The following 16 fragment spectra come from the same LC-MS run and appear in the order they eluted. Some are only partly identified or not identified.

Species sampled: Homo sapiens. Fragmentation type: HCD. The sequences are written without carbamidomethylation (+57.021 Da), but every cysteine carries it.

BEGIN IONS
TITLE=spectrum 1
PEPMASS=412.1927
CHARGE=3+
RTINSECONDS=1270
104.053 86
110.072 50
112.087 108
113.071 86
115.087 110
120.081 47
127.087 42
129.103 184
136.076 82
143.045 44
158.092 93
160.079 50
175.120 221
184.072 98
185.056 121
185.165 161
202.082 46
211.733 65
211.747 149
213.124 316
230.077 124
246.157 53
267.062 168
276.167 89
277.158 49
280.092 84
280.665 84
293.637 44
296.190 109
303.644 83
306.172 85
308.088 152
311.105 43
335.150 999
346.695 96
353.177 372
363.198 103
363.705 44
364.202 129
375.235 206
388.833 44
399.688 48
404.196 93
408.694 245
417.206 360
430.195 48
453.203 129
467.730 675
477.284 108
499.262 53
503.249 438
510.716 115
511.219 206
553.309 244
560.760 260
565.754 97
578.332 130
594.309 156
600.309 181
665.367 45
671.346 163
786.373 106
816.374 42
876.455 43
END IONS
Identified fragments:
  335.15 y_2
  467.73 y_7 2+
  503.25 y_8 2+
  353.18 y_5 2+
  417.21 y_6 2+
  560.76 y_9 2+
  408.69 y_6-NH3 2+
  175.12 y_1
  230.08 b_2
  112.09 immonium R-NH3
  158.09 y_1-NH3
  303.64 y_4 2+
  499.26 internal QVRD
  202.08 a_2
  816.37 y_6-NH3
Potential peptides:
  NDATQVRDCR | high

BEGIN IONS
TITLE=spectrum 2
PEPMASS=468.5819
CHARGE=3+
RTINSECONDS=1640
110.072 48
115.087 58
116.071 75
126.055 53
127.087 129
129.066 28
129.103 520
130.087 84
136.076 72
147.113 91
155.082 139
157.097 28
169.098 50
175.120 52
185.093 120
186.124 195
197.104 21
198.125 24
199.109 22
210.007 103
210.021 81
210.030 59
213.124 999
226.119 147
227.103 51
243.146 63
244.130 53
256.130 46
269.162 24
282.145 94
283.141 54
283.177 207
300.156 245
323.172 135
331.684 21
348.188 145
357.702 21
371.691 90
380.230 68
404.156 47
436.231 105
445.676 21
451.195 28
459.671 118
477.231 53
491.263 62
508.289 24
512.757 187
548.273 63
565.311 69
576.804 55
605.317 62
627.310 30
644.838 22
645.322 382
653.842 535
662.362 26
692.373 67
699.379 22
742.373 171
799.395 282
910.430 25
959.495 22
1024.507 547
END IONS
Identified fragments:
  1024.51 y_11
  653.84 y_14 2+
  129.10 y_1-H2O
  645.32 y_7
  799.40 y_9
  283.18 internal PGK
  186.12 internal GK
  512.76 y_11 2+
  742.37 y_8
  226.12 internal PQ
  348.19 y_4
  155.08 internal PG
  323.17 b_7-NH3 2+
  127.09 internal PG-CO
  436.23 y_14 3+
  147.11 y_1
  371.69 y_8 2+
  130.09 y_1-NH3
  565.31 internal PGKPQG
  380.23 b_4
  548.27 y_6
  605.32 y_13 2+
  576.80 y_12 2+
  283.14 internal PQG
  477.23 y_5
  169.10 internal PA
  627.31 y_7-H2O
  662.36 b_7
  910.43 y_10-NH3
  508.29 internal PGKPQ
  198.13 internal PQ-CO
  644.84 y_14-H2O 2+
  331.68 b_7 2+
Potential peptides:
  PPGKPQGPPAQ[+0.9840]GGSK | high

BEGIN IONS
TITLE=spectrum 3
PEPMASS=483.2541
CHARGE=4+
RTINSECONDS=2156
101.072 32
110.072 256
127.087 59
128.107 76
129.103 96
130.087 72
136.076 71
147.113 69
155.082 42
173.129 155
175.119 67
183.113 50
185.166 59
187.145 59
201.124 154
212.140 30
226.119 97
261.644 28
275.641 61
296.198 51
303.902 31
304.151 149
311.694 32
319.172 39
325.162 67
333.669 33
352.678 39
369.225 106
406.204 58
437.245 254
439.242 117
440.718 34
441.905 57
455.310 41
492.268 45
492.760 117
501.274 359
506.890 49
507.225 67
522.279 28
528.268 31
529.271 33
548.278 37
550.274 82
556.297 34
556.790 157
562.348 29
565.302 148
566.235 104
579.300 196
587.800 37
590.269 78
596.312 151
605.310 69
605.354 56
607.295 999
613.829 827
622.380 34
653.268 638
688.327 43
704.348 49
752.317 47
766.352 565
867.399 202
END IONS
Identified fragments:
  607.30 b_6
  613.83 y_11 2+
  501.27 y_9 2+
  110.07 immonium H
  437.25 y_8 2+
  579.30 a_6
  556.79 y_10-NH3 2+
  304.15 b_6 2+
  565.30 y_10 2+
  492.76 y_9-NH3 2+
  439.24 internal GRPQ
  369.23 y_3
  226.12 internal PQ
  550.27 b_5
  590.27 b_6-NH3
  605.31 y_11-NH3 2+
  175.12 y_1
  325.16 b_3
  275.64 b_5 2+
  127.09 internal GP-CO
  441.91 y_12 3+
  605.35 y_5-NH3
  704.35 b_7
  155.08 internal GP
  352.68 b_7 2+
  622.38 y_5
  101.07 immonium Q
  311.69 y_5 2+
  522.28 a_5
Potential peptides:
  [-17.0265]-QGRPQGPPQQGGHPRPPR | high

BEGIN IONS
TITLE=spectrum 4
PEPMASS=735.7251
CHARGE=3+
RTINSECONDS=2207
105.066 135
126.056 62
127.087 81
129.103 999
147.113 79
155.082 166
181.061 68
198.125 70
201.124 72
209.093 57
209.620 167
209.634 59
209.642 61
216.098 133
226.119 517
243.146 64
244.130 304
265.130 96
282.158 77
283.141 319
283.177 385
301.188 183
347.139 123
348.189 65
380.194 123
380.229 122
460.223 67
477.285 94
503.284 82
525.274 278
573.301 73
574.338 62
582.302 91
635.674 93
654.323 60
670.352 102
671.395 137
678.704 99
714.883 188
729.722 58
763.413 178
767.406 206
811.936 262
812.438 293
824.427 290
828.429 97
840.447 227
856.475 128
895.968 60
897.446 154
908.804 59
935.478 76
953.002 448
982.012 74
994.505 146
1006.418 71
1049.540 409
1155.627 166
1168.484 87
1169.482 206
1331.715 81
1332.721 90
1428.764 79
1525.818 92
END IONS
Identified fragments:
  129.10 y_1-H2O
  953.00 y_20 2+
  1049.54 y_11
  283.18 internal PGK
  283.14 b_3-NH3
  812.44 y_17 2+ isotope
  824.43 y_9
  525.27 b_5
  811.94 y_17 2+
  840.45 y_18 2+
  767.41 y_8
  714.88 y_15 2+
  763.41 y_16 2+
  1155.63 b_12
  380.19 b_4-NH3
  380.23 internal PPGK
  670.35 y_7
  477.29 internal PPPGK
  635.67 y_20 3+
  1525.82 y_16
  582.30 b_6
  1332.72 y_14 isotope
  1331.72 y_14
  147.11 y_1
  1428.76 y_15
  282.16 b_3-H2O
  573.30 y_6
  348.19 y_4
  574.34 internal PPPPGK
  895.97 y_19-NH3 2+
  729.72 parent-NH3 3+
Potential peptides:
  GNKPQGPPPPGKPQGPPPQGGSK selected as M+1 | fairly high

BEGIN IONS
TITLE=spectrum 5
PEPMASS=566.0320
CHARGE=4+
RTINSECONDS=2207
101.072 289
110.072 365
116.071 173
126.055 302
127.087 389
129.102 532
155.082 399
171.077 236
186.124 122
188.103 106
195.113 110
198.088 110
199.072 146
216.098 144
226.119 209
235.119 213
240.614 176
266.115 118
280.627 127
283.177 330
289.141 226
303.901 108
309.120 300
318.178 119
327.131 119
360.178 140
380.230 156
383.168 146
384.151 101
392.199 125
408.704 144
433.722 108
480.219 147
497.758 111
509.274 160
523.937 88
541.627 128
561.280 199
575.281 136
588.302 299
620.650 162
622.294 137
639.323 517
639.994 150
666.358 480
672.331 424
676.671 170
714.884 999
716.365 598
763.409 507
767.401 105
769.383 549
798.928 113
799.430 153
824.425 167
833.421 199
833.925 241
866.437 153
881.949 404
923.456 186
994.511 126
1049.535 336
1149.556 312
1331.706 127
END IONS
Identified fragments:
  716.37 y_14 2+
  769.38 y_7
  129.10 y_1-H2O
  639.32 y_12 2+
  672.33 y_6
  881.95 y_17 2+
  155.08 internal GP
  127.09 internal GP-CO
  110.07 immonium H
  283.18 internal PGK
  1149.56 y_11
  588.30 y_17 3+
  101.07 a_1
  833.93 y_16 2+ isotope
  235.12 internal PH
  226.12 internal PQ
  561.28 parent-H2O 4+
  833.42 y_16 2+
  923.46 y_9
  620.65 y_18 3+
  509.27 internal PGKPE
  380.23 internal PGKP
  866.44 y_8
  480.22 b_5-H2O
  383.17 b_4-H2O
  199.07 b_2-NH3
  216.10 b_2
  575.28 y_5
  186.12 internal GK
  327.13 b_3-NH3
  318.18 y_3
  195.11 internal PP
  198.09 b_2-H2O
  433.72 y_8 2+
  188.10 a_2
  384.15 b_4-NH3
Potential peptides:
  QSQGPPPHPGKPEGPPPQEGNK selected as M+1 | fairly high

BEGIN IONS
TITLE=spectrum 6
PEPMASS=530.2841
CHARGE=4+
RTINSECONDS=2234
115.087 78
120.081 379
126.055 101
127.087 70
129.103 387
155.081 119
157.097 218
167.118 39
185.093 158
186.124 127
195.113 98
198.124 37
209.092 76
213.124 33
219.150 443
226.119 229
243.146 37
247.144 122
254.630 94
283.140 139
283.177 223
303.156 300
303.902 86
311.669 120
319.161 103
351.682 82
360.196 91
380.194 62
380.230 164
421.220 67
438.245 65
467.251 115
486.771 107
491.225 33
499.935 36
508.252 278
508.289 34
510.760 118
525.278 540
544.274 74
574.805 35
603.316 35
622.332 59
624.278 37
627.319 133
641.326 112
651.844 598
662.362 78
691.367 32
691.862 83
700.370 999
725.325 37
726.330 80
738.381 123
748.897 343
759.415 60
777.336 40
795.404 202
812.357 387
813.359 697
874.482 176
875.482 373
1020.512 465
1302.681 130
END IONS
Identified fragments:
  700.37 y_14 2+
  651.84 y_13 2+
  525.28 b_5
  1020.51 y_10
  129.10 y_1-H2O
  748.90 y_15 2+
  303.16 b_6-NH3 2+
  508.25 b_5-NH3
  226.12 b_2-NH3
  283.18 internal PGK
  795.40 y_8
  380.23 internal PPGK
  283.14 internal PQG
  1302.68 y_13
  186.12 internal GK
  738.38 y_7
  311.67 b_6 2+
  155.08 internal GP
  510.76 y_10 2+
  467.25 y_14 3+
  641.33 y_6
  319.16 y_3
  195.11 internal PP
  254.63 b_5-NH3 2+
  360.20 b_7 2+
  691.86 y_14-NH3 2+
  351.68 b_7-NH3 2+
  662.36 b_13 2+
  544.27 y_5
  127.09 internal GP-CO
  380.19 internal PQGP
  622.33 b_6
  167.12 internal PP-CO
  243.15 b_2
  574.81 y_11 2+
  603.32 y_12 2+
  508.29 internal PGKPQ
  691.37 y_14-H2O 2+
Potential peptides:
  NKPQGPPPPGKPQGPPPQGDK | high

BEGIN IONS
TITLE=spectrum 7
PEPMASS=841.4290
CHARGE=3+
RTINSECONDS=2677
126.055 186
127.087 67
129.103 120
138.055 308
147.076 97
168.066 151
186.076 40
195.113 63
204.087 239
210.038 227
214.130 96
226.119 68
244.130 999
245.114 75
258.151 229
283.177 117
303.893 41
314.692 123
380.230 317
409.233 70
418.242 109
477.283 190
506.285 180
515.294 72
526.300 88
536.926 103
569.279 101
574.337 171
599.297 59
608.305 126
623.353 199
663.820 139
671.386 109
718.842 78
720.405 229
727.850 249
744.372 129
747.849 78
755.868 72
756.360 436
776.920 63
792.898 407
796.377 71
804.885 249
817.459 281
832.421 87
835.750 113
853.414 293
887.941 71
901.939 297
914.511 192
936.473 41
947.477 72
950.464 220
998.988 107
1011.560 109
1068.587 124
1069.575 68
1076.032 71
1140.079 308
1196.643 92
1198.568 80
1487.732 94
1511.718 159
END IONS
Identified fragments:
  244.13 y_2
  756.36 b_15 2+
  380.23 internal PPGK
  1140.08 b_23 2+
  901.94 b_18 2+
  853.41 b_17 2+
  817.46 y_8
  727.85 b_14 2+
  804.89 b_16 2+
  720.41 y_7
  950.46 b_19 2+
  623.35 y_6
  914.51 y_9
  477.28 internal PPPGK
  506.29 y_10 2+
  574.34 internal PPPPGK
  1511.72 b_15
  663.82 b_13 2+
  1068.59 y_11
  283.18 internal PGK
  835.75 parent-NH3 3+
  1011.56 y_10
  998.99 b_20 2+
  147.08 y_1
  214.13 b_2
  1196.64 y_12
  526.30 y_5
  1198.57 b_12
  747.85 b_15-NH3 2+
  718.84 b_14-H2O 2+
  947.48 b_9
  796.38 b_16-NH3 2+
  1076.03 b_22 2+
  409.23 y_8 2+
  226.12 y_2-H2O
  195.11 internal PP
Potential peptides:
  GRPQGPPQQ[+0.9840]GGHQQGPPPPPPGKPQ | very low
  GRPQ[+0.9840]GPPQQGGHQQGPPPPPPGKPQ | very low
  GRPQGPPQ[+0.9840]QGGHQQGPPPPPPGKPQ | very low
The peaks do not settle the modification site.

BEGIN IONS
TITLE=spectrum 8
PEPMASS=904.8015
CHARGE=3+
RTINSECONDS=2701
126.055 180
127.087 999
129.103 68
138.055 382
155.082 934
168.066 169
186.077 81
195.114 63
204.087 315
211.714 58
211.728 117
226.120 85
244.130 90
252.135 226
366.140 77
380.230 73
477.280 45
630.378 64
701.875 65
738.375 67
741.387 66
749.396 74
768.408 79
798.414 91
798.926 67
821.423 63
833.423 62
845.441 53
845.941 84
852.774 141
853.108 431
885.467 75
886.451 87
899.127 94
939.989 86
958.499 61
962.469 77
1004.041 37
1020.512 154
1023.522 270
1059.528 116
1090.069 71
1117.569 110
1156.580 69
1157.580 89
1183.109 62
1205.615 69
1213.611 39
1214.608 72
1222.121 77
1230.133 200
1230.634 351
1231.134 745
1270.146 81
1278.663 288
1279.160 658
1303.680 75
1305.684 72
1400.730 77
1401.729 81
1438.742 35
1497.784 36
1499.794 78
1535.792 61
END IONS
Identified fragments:
  127.09 a_2
  155.08 b_2
  1231.13 y_26 2+
  1023.52 y_11
  252.14 b_3
  1059.53 b_11
  899.13 parent-NH3 3+
  798.41 y_9
  244.13 internal N[+0.9840]K
  939.99 y_20 2+
  226.12 internal PQ
  845.94 b_18 2+ isotope
  1499.79 y_16
  1222.12 y_26-H2O 2+
  380.23 internal PPGK
  1305.68 y_14
  1090.07 y_23 2+
  129.10 y_1-H2O
  798.93 y_17 2+
  741.39 y_8
  701.88 y_15 2+
  195.11 internal PP
  1183.11 b_25 2+
  845.44 b_18 2+
  477.28 internal PPPGK
  1213.61 b_13
  1004.04 y_21 2+
Potential peptides:
  GPPPQGGN[+0.9840]KPQGPPPPGKPQGPPAQGGSK | medium
  GPPPQGGNKPQ[+0.9840]GPPPPGKPQGPPAQGGSK | very low
  GPPPQ[+0.9840]GGNKPQGPPPPGKPQGPPAQGGSK | very low
The peaks do not settle the modification site.

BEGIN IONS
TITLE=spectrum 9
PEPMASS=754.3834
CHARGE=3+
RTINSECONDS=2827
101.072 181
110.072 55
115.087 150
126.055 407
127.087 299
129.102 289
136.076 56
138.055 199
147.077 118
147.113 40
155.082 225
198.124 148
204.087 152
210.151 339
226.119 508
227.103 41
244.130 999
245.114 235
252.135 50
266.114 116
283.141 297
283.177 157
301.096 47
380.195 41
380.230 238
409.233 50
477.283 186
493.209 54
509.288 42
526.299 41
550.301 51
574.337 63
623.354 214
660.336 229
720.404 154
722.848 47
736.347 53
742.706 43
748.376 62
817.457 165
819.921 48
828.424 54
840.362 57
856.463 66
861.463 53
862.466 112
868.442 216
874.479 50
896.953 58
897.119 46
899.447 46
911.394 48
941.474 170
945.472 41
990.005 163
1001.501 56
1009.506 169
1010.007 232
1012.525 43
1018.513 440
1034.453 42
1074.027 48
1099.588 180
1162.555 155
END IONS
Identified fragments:
  244.13 y_2
  226.12 b_2
  1018.51 y_20 2+
  127.09 internal GP-CO
  283.14 b_3
  380.23 internal PPGK
  1010.01 y_20-NH3 2+
  660.34 y_19 3+
  155.08 internal GP
  623.35 y_6
  477.28 internal PPPGK
  101.07 immonium Q
  1099.59 y_11
  941.47 y_18 2+
  1009.51 b_20 2+
  817.46 y_8
  990.01 y_19 2+
  283.18 internal PGK
  1162.56 b_11
  720.40 y_7
  198.12 a_2
  147.08 y_1
  266.11 b_3-NH3
  574.34 internal PPPPGK
  748.38 parent-H2O 3+
  828.42 y_16 2+
  550.30 y_11 2+
  874.48 y_9
  409.23 y_8 2+
  252.14 internal GPP
  1074.03 y_21-NH3 2+
  819.92 y_16-NH3 2+
  722.85 b_14 2+
  1034.45 b_10
  945.47 b_19 2+
  227.10 y_2-NH3
  526.30 y_5
  380.20 b_4
Potential peptides:
  PQGPPQ[+0.9840]QEGNKPQGPPPPGKPQ | low
  PQGPPQQEGN[+0.9840]KPQGPPPPGKPQ | very low
  PQGPPQQ[+0.9840]EGNKPQGPPPPGKPQ | very low
The peaks do not settle the modification site.

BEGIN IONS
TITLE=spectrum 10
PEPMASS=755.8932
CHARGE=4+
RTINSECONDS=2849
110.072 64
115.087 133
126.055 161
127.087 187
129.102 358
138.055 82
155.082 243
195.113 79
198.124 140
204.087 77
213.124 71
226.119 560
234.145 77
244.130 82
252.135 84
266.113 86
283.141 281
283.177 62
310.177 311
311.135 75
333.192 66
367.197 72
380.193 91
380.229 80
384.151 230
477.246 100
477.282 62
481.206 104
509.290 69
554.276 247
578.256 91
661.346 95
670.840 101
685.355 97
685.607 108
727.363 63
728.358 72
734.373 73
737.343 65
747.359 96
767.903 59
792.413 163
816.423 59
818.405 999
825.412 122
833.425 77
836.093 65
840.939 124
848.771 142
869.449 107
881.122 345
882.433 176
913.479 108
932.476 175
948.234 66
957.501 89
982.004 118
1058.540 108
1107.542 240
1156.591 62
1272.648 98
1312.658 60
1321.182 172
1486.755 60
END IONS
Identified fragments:
  226.12 b_2
  881.12 y_27 3+
  283.14 b_3
  554.28 y_11 2+
  155.08 internal GP
  1107.54 y_11
  127.09 internal GP-CO
  882.43 y_9
  932.48 y_29 3+
  1321.18 y_27 2+
  792.41 y_16 2+
  848.77 y_26 3+
  198.12 a_2
  840.94 y_17 2+
  825.41 y_8
  982.00 y_20 2+
  685.61 y_28 4+ isotope
  913.48 y_28 3+
  1058.54 b_11
  869.45 y_18 2+
  670.84 b_14 2+
  477.25 b_5
  1272.65 y_26 2+
  685.36 y_28 4+
  380.19 b_4
  957.50 b_20 2+
  266.11 b_3-NH3
  252.14 internal GPP
  244.13 internal DK
  380.23 internal PPGK
  195.11 internal PP
  234.15 y_2
  728.36 y_7
  477.28 internal PPPGK
  283.18 internal PGK
  1486.76 y_15
  1312.66 y_27-NH3 2+
  816.42 b_17 2+
Potential peptides:
  PQGPPPQGGNKPQGPPPPGKPQGPPPQGDKS | high

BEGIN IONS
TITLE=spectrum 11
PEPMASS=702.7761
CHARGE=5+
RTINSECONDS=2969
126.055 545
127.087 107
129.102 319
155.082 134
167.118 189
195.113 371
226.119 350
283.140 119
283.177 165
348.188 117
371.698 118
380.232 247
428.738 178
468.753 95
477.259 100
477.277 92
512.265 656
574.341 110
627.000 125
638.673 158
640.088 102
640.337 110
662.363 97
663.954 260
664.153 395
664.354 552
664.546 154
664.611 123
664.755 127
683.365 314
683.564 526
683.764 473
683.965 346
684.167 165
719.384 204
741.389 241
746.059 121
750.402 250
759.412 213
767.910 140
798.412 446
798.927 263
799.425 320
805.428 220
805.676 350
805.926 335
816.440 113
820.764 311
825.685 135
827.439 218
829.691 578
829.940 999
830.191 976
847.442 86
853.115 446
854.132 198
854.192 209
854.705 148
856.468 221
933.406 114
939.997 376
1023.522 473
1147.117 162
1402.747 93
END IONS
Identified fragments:
  512.27 y_11 2+
  664.35 y_35 5+ 2nd isotope
  683.56 y_36 5+ isotope
  683.76 y_36 5+ 2nd isotope
  1023.52 y_11
  853.12 y_27 3+
  798.41 y_9
  664.15 y_35 5+ isotope
  940.00 y_20 2+
  195.11 b_2
  683.97 y_36 5+ 3rd isotope
  799.43 y_17 2+ isotope
  129.10 y_1-H2O
  683.37 y_36 5+
  820.76 y_26 3+
  798.93 y_17 2+
  663.95 y_35 5+
  750.40 y_16 2+
  380.23 internal PPGK
  741.39 y_8
  856.47 b_9
  827.44 y_18 2+
  167.12 a_2
  428.74 b_9 2+
  283.18 internal PGK
  638.67 b_20 3+
  627.00 y_20 3+
  283.14 internal PQG
  348.19 y_4
  816.44 b_17 2+
  574.34 b_6
  468.75 b_10-NH3 2+
  1402.75 y_15
Potential peptides:
  PPPPGKPQGPPPQGGNKPQGPPPPGKPQGPPAQGGSK | fairly high

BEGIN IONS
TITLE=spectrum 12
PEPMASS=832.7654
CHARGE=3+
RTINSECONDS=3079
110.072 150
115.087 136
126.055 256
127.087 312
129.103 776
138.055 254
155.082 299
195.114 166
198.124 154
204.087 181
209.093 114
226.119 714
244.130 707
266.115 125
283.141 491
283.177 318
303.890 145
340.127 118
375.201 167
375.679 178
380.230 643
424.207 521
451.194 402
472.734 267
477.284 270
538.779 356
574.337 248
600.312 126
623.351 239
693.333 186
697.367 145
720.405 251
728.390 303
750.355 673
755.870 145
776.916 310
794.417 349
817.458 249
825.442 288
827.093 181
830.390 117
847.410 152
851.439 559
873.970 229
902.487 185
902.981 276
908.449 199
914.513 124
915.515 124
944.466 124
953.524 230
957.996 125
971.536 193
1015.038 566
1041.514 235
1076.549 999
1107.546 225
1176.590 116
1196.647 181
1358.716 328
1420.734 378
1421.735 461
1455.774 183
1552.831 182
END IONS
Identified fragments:
  1076.55 y_11
  129.10 y_1-H2O
  226.12 internal PQ
  244.13 y_2-NH3
  750.36 b_8
  380.23 internal PPGK
  1015.04 y_21 2+
  851.44 y_9
  424.21 b_9 2+
  283.14 b_6 2+
  1421.74 b_15 isotope
  451.19 b_5-NH3
  1420.73 b_15
  538.78 y_11 2+
  794.42 y_8
  1358.72 y_14
  283.18 internal PGK
  127.09 internal GP-CO
  776.92 y_16 2+
  728.39 y_15 2+
  155.08 internal GP
  825.44 y_17 2+
  902.98 y_19 2+ isotope
  477.28 internal PPPGK
  472.73 b_10 2+
  574.34 internal PPPPGK
  1041.51 b_11
  873.97 y_18 2+
  693.33 b_7
  902.49 y_19 2+
  1455.77 y_15
  1552.83 y_16
  827.09 parent-NH3 3+
  375.68 b_8 2+
  375.20 y_4
  195.11 internal PP
  198.12 internal PQ-CO
  847.41 b_9
  697.37 y_7
  600.31 y_6
  958.00 y_20-NH3 2+
  944.47 b_10
  340.13 b_4
Potential peptides:
  [-17.0265]-QGGNKPQGPPPPPGKPQGPPPQGGNK | high

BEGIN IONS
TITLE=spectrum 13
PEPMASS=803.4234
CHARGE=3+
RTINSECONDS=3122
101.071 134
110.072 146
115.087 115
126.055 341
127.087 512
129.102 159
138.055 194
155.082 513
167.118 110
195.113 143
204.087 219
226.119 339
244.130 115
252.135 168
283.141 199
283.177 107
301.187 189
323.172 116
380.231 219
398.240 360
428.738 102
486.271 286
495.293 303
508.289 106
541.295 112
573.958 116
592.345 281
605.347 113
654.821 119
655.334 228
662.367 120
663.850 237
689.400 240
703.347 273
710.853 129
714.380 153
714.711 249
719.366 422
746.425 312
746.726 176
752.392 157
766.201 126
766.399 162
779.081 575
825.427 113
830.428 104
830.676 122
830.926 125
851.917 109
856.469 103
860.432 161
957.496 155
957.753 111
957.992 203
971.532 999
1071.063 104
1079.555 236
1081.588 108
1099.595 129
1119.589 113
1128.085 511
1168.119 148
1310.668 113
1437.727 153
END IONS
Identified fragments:
  971.53 y_10
  155.08 internal PG
  127.09 internal PG-CO
  719.37 b_15 2+
  398.24 y_4
  226.12 internal PQ
  746.43 y_8
  495.29 y_5
  486.27 y_10 2+
  592.35 y_6
  689.40 y_7
  655.33 b_14 2+
  380.23 b_4
  957.99 b_20 2+ isotope
  283.14 internal PQG
  301.19 y_3
  252.14 b_3
  860.43 b_18 2+
  129.10 y_1-H2O
  957.50 b_20 2+
  1437.73 b_15
  195.11 b_2
  101.07 immonium Q
  710.85 b_15-NH3 2+
  1099.60 y_11
  662.37 b_7
  323.17 b_7-NH3 2+
  825.43 y_17 2+
  605.35 b_6
  541.30 b_11 2+
  167.12 a_2
  851.92 b_18-NH3 2+
  1081.59 b_11
  283.18 y_3-H2O
  508.29 internal PGKPQ
  856.47 b_9
  428.74 b_9 2+
Potential peptides:
  PPGKPQGPPPQGGNQPQGPPPPPGK | high

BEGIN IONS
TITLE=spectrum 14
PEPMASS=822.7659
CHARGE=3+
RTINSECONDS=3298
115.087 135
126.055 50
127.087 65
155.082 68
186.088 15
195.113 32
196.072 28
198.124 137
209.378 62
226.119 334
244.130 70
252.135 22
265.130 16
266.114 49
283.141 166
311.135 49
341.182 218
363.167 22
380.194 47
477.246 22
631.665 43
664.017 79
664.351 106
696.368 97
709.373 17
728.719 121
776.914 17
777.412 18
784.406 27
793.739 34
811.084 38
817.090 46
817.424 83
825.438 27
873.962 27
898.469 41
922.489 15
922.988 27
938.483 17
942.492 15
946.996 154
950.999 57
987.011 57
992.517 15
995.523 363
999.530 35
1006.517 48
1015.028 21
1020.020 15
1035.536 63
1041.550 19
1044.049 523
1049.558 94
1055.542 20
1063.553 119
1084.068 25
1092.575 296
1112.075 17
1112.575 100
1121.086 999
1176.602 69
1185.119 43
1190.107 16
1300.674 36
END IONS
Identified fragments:
  1121.09 y_22 2+
  1044.05 y_20 2+
  995.52 y_19 2+
  226.12 b_2
  1092.58 y_21 2+
  341.18 y_3
  283.14 b_3
  947.00 y_18 2+
  198.12 a_2
  728.72 y_21 3+
  1063.55 b_21 2+
  1112.58 y_22-NH3 2+
  817.42 parent-NH3 3+ isotope
  244.13 y_2
  1176.60 y_23-NH3 2+
  155.08 internal GP
  127.09 internal GP-CO
  1035.54 y_20-NH3 2+
  987.01 y_19-NH3 2+
  266.11 b_3-NH3
  380.19 b_4
  817.09 parent-NH3 3+
  1185.12 y_23 2+
  898.47 y_17 2+
  1300.67 y_12
  999.53 b_20 2+
  195.11 internal PP
  1084.07 y_21-NH3 2+
  363.17 b_4-NH3
  477.25 b_5
  252.14 internal GPP
  938.48 y_18-NH3 2+
  1112.08 b_22 2+
  265.13 b_3-H2O
  186.09 internal QG
Potential peptides:
  PQGPPPPPQGGRPPRPAQGQQPPQ | fairly high

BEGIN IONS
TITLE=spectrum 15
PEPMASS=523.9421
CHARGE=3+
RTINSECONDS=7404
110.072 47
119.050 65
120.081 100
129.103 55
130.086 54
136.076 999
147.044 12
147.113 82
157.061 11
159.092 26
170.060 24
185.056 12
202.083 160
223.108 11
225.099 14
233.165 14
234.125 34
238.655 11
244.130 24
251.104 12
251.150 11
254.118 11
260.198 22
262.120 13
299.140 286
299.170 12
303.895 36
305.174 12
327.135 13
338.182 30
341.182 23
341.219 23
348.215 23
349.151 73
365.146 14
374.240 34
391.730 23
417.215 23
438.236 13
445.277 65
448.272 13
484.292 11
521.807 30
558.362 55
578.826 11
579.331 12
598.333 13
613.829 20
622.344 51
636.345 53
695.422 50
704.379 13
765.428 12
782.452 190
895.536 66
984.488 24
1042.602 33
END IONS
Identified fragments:
  136.08 immonium Y
  299.14 a_2
  782.45 y_7
  202.08 internal SN
  120.08 immonium F
  147.11 y_1
  349.15 internal SNF
  895.54 y_8
  445.28 y_4
  558.36 y_5
  129.10 y_1-H2O
  130.09 y_1-NH3
  622.34 y_11 2+
  695.42 y_6
  110.07 immonium H
  234.13 internal NF-CO
  374.24 y_3
  1042.60 y_9
  338.18 internal ISH
  521.81 y_9 2+
  348.22 y_6 2+
  391.73 y_7 2+
  260.20 y_2
  613.83 y_11-NH3 2+
  225.10 internal SH
  365.15 internal YSN
  262.12 internal NF
  327.14 b_2
  448.27 y_8 2+
  765.43 y_7-NH3
  299.17 internal LAN
  579.33 y_10 2+ isotope
  251.10 internal YS
  223.11 internal YS-CO
  251.15 internal HL
  578.83 y_10 2+
Potential peptides:
  YYSNFISHLANIK | high

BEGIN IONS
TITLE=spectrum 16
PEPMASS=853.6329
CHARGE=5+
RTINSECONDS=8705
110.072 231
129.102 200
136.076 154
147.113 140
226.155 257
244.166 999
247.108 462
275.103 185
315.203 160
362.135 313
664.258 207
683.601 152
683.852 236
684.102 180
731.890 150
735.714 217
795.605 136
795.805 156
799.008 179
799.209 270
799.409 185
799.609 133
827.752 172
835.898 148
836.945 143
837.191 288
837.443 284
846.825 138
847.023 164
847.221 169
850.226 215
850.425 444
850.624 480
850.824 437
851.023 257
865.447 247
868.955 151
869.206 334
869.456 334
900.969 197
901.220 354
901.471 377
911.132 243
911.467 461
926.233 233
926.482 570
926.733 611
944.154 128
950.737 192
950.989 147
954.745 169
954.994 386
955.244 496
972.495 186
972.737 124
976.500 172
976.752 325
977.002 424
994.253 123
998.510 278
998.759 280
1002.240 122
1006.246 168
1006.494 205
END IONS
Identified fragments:
  244.17 y_2
  850.62 parent-NH3 5+ 2nd isotope
  247.11 a_2
  911.47 y_21 3+ isotope
  850.43 parent-NH3 5+ isotope
  850.82 parent-NH3 5+ 3rd isotope
  362.14 b_3
  226.16 y_2-H2O
  865.45 y_20 3+
  911.13 y_21 3+
  110.07 immonium H
  735.71 y_17 3+
  850.23 parent-NH3 5+
  664.26 b_6
  129.10 y_1-H2O
  275.10 b_2
  827.75 y_19 3+
  315.20 y_3
  136.08 immonium Y
  731.89 y_12 2+
  835.90 b_15 2+
  147.11 y_1
  944.15 y_22 3+
Potential peptides:
  [-17.0265]-QYSSNTQQGRTSIVHLFEWRWVDIALECERYLAPK | fairly high